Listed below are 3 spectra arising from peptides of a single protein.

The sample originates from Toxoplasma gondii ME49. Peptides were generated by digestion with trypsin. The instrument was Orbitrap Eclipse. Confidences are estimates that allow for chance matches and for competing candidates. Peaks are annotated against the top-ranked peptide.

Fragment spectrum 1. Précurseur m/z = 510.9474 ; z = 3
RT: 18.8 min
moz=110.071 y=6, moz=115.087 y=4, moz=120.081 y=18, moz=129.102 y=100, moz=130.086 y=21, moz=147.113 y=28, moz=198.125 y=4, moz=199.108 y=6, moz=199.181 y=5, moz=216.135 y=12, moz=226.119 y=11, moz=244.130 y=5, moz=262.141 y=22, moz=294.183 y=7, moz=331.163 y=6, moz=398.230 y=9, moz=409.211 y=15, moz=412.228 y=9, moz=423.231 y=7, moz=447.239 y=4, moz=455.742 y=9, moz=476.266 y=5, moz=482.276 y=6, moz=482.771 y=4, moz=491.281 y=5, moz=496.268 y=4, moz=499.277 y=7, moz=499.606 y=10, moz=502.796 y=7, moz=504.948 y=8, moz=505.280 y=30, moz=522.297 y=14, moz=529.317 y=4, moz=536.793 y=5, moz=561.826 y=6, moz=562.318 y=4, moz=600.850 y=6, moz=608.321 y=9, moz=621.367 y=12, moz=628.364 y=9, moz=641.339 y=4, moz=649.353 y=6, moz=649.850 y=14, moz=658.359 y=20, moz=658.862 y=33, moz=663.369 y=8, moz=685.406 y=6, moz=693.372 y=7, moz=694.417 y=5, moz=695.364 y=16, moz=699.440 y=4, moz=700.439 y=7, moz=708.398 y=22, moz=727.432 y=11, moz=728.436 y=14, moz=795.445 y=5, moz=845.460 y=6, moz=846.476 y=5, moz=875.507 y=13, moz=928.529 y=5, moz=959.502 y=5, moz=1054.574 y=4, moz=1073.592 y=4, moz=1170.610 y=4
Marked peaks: 147.113 is y1+, 262.141 is y2+, 409.211 is y3+, 522.297 is y4+, 621.367 is y5+, 708.398 is y6+, 845.460 is y7+, 423.231 is y7++, 959.502 is y8+, 536.793 is y9++, 600.850 is y10++, 658.359 is y11++, 216.135 is b2+, 331.163 is b3+, 412.228 is b7++, 455.742 is b8++, 505.280 is b9++, 561.826 is b10++, 129.102 is y1-H2O+, 130.086 is y1-NH3+, 244.130 is y2-H2O+, 1054.574 is y9-H2O+, 649.353 is y11-H2O++, 649.850 is y11-NH3++, 198.125 is b2-H2O+, 199.108 is b2-NH3+, 496.268 is b9-H2O++, 504.948 is precursor-H2O+++, 110.071 is imm. H, 120.081 is imm. F
Hits:
1. SKDKLNHSVLFDK, 0.99

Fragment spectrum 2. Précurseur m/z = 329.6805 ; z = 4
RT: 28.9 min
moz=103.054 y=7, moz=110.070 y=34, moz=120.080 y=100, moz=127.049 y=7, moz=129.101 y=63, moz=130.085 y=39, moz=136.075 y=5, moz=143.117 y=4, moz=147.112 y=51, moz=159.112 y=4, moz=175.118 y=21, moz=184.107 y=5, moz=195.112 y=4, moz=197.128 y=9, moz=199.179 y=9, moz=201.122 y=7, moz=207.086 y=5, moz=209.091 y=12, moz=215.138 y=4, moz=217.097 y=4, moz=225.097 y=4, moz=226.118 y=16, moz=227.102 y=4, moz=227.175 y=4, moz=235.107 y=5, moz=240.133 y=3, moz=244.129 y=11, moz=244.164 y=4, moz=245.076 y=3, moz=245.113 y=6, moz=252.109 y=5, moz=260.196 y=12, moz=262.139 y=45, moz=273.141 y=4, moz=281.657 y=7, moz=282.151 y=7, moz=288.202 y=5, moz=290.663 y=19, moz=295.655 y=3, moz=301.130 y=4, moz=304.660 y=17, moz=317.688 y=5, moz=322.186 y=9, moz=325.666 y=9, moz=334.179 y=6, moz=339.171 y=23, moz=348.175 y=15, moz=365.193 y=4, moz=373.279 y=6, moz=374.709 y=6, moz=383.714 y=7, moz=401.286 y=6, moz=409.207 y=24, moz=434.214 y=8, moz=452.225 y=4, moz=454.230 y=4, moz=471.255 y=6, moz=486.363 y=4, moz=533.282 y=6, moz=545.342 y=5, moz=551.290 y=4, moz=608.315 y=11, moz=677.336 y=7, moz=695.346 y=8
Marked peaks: 147.112 is y1+, 262.139 is y2+, 409.207 is y3+, 244.129 is b2+, 471.255 is b4+, 608.315 is b5+, 304.660 is b5++, 695.346 is b6+, 348.175 is b6++, 129.101 is y1-H2O+, 130.085 is y1-NH3+, 245.113 is y2-NH3+, 226.118 is b2-H2O+, 227.102 is b2-NH3+, 454.230 is b4-NH3+, 295.655 is b5-H2O++, 677.336 is b6-H2O+, 339.171 is b6-H2O++, 207.086 is HS-H2O internal, 225.097 is HS internal, 252.109 is NH internal, 365.193 is LNH internal, 452.225 is LNHS internal, 110.070 is imm. H, 120.080 is imm. F
Hits:
1. DKLNHSVLFDK, 0.99

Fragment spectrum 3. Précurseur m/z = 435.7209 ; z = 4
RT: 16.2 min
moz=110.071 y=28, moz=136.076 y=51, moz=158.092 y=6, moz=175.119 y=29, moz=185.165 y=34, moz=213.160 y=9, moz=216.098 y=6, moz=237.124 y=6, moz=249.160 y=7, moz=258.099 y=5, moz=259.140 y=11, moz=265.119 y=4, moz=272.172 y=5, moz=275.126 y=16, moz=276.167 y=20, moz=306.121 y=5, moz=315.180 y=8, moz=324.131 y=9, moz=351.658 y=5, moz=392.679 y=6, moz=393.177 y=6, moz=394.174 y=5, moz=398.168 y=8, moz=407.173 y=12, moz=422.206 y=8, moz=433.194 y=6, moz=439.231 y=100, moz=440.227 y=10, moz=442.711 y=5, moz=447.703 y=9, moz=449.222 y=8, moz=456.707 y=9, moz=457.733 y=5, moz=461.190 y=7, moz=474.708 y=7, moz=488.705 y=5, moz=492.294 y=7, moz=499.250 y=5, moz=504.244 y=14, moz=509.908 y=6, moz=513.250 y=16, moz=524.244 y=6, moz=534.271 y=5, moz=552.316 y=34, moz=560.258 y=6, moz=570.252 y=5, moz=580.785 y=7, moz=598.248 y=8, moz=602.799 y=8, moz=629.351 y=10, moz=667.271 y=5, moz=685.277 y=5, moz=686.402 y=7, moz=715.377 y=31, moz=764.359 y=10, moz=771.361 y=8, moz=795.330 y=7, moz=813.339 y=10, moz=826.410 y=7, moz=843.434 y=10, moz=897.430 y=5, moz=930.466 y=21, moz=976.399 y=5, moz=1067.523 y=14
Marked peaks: 175.119 is y1+, 276.167 is y2+, 439.231 is y3+, 552.316 is y4+, 715.377 is y5+, 843.434 is y6+, 930.466 is y7+, 1067.523 is y8+, 534.271 is y8++, 602.799 is y9++, 764.359 is y12++, 509.908 is y12+++, 213.160 is b2+, 897.430 is b8+, 449.222 is b8++, 513.250 is b9++, 158.092 is y1-NH3+, 259.140 is y2-NH3+, 422.206 is y3-NH3+, 826.410 is y6-NH3+, 504.244 is b9-H2O++, 185.165 is a2+, 216.098 is SQ internal, 237.124 is YT-CO internal, 265.119 is YT internal, 275.126 is HH internal, 306.121 is GEH-H2O internal, 324.131 is GEH internal, 461.190 is GEHH internal, 110.071 is imm. H, 136.076 is imm. Y
Hits:
1. IVGEHHHSQYIYTR, 0.99

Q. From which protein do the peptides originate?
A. 40S ribosomal protein S25 (RPS25, S8GAY1).

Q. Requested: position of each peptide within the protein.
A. SKDKLNHSVLFDK (85-97), DKLNHSVLFDK (87-97), IVGEHHHSQYIYTR (144-157).

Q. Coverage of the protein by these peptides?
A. A total of 27 of 161 residues (17%).